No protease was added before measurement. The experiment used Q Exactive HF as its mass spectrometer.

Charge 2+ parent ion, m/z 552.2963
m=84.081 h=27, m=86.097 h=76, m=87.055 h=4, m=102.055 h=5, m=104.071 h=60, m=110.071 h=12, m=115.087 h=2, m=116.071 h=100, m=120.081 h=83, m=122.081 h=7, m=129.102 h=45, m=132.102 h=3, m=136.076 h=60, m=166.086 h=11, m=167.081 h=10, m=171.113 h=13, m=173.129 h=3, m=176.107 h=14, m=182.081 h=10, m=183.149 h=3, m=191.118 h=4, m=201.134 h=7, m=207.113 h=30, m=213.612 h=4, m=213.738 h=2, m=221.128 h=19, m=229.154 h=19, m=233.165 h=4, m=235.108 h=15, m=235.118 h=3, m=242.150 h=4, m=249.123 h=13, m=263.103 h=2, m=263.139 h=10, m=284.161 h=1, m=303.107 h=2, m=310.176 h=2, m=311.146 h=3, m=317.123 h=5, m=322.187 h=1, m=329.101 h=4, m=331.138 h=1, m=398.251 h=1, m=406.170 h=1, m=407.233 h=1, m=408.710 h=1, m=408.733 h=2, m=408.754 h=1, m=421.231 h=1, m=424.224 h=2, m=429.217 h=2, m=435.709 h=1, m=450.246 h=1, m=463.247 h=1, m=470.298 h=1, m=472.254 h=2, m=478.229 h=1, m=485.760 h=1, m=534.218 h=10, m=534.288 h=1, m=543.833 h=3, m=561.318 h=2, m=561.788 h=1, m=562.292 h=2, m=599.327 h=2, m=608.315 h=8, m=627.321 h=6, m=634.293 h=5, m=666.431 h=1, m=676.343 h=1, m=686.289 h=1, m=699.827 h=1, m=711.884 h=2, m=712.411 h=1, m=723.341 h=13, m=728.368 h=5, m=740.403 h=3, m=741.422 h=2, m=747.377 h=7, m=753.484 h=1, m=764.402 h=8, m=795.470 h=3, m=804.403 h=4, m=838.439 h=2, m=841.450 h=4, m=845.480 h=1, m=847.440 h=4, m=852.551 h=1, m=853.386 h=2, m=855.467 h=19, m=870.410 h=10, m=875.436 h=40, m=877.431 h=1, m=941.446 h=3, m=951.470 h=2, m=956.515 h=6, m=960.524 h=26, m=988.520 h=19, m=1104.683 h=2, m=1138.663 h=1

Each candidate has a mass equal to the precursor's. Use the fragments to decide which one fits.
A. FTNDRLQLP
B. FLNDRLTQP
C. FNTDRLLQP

Option A. b and y ion matches: 11 for A, 3 for B and 7 for C.

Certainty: very high
Labelled peaks:
* 116.071 = y1
* 229.154 = y2
* 470.298 = y4
* 741.422 = y6
* 855.467 = y7
* 956.515 = y8
* 249.123 = b2
* 634.293 = b5
* 747.377 = b6
* 875.436 = b7
* 988.520 = b8
* 838.439 = y7-NH3
* 429.217 = b7-H2O(2+)
* 485.760 = b8-H2O(2+)
* 221.128 = a2
* 847.440 = a7
* 960.524 = a8
* 242.150 = int. LQ
* 398.251 = int. RLQ
* 86.097 = imm(L/I)
* 87.055 = imm(N)
* 120.081 = imm(F)